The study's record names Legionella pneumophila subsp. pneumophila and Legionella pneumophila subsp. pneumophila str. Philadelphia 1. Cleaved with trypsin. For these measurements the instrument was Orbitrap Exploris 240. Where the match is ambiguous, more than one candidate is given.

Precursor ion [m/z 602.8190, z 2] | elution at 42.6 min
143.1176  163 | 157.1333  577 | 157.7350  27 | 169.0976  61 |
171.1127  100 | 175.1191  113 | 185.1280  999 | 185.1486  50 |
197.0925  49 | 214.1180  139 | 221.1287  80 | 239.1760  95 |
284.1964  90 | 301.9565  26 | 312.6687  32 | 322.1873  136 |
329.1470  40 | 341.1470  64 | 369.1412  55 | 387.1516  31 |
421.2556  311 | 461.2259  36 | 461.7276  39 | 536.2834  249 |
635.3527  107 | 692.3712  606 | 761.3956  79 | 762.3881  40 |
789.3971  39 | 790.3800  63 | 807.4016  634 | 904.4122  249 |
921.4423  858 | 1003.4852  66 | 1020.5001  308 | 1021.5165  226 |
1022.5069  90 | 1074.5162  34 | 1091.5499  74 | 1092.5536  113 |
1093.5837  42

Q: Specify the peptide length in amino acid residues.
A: 11 residues.

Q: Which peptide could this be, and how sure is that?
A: LAVNN(deam)GVDVFR
Reliability: confident, 99%

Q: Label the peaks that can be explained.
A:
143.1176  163 int. AV-CO | 157.1333  577 a2 | 157.7350  27 ? | 169.0976  61 ? |
171.1127  100 int. AV | 175.1191  113 y1 | 185.1280  999 b2 | 185.1486  50 ? |
197.0925  49 ? | 214.1180  139 int. VN | 221.1287  80 ? | 239.1760  95 ? |
284.1964  90 b3 | 301.9565  26 ? | 312.6687  32 ? | 322.1873  136 y2 |
329.1470  40 int. VNN(deam) | 341.1470  64 ? | 369.1412  55 ? | 387.1516  31 int. N(deam)GVD |
421.2556  311 y3 | 461.2259  36 y8^2 | 461.7276  39 y8^2 iso1 | 536.2834  249 y4 |
635.3527  107 y5 | 692.3712  606 y6 | 761.3956  79 ? | 762.3881  40 ? |
789.3971  39 y7-H2O | 790.3800  63 y7-NH3 | 807.4016  634 y7 | 904.4122  249 y8-NH3 |
921.4423  858 y8 | 1003.4852  66 y9-NH3 | 1020.5001  308 y9 | 1021.5165  226 ? |
1022.5069  90 ? | 1074.5162  34 y10-NH3 | 1091.5499  74 y10 | 1092.5536  113 ? |
1093.5837  42 ?

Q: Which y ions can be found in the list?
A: y1, y2, y3, y4, y5, y6, y7, y8, y9 and y10.

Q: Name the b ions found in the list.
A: b2 and b3.